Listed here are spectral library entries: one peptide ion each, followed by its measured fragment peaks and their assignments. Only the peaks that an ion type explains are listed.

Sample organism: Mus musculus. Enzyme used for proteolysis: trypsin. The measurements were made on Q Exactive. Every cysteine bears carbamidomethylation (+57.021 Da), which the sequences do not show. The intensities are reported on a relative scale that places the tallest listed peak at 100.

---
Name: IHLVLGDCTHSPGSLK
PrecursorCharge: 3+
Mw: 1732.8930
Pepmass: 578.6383
mzs: [129.101,130.085,147.112,223.154,251.149,286.140,364.233,501.301,540.945,588.336,636.302,685.842,725.398,742.383,1158.521,1271.597]
intensities: [48,24,45,26,100,10,37,38,26,26,43,25,12,24,12,15]
annotation: ["y1-H2O","y1-NH3","y1","a2","b2","int LGD","b3","y5","y15^3","y6","y12^2","y13^2","y7","y14^2","y11","y12"]
Match confidence: confident, 99%